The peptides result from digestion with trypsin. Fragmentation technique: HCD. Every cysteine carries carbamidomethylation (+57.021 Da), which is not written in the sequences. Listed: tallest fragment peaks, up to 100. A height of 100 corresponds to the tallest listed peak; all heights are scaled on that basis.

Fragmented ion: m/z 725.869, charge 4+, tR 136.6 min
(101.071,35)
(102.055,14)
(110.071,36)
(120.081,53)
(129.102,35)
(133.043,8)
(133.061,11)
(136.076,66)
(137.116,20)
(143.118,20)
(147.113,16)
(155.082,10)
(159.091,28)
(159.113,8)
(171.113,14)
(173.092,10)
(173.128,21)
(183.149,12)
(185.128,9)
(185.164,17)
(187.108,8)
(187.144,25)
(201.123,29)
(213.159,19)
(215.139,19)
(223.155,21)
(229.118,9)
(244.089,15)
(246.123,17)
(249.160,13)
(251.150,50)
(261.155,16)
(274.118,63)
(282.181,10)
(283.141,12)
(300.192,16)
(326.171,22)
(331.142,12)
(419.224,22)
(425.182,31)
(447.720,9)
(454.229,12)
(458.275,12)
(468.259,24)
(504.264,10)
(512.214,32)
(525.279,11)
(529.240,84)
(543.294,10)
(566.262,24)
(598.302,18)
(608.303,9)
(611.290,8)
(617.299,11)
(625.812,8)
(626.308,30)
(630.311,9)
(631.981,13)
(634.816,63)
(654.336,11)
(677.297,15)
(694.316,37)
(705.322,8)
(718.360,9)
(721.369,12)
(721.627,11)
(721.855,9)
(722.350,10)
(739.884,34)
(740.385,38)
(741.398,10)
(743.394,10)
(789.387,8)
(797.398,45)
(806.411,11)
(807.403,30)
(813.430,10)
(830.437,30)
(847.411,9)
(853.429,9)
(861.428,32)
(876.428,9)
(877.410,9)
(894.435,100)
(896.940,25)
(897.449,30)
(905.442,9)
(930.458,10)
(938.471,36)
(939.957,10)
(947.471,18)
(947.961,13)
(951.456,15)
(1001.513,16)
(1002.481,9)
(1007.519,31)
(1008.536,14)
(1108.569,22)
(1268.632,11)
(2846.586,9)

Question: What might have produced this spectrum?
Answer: HLYDPKLGTDQPLDQATISLQM[Oxidation]GTNK
Posterior probability: 0.98

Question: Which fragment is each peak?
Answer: y1 at 147.113; y2 at 261.155; y4 at 419.224; y5 at 566.262; y6 at 694.316; y7 at 807.403; y8 at 894.435; y8^2 at 447.720; y9 at 1007.519; y9^2 at 504.264; y10 at 1108.569; y12^2 at 654.336; b2 at 251.150; b4 at 529.240; b11 at 1268.632; b11^2 at 634.816; b13^2 at 739.884; b14^2 at 797.398; b15^2 at 861.428; b16^2 at 896.940; b16^3 at 598.302; b17^2 at 947.471; b17^3 at 631.981; y1-H2O at 129.102; y3-NH3^2 at 173.092; y6-NH3 at 677.297; y7-H2O at 789.387; y8-CH4SO at 830.437; y8-H2O at 876.428; y8-NH3 at 877.410; b11-H2O^2 at 625.812; b11-NH3^2 at 626.308; a2 at 223.155; precursor-H2O^4 at 721.369; int. LG-CO at 143.118; int. LG at 171.113; int. IS-CO at 173.128; int. TI-CO at 187.144; int. IS at 201.123; int. TI at 215.139; int. LD at 229.118; int. PLD at 326.171; int. DQPL at 454.229; Imm-Q at 101.071; Imm-H at 110.071; Imm-Y at 136.076; b13^2+i at 740.385; b16^2+i at 897.449

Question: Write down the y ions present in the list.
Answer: y1, y2, y4, y5, y6, y7, y8, y9, y10 and y12.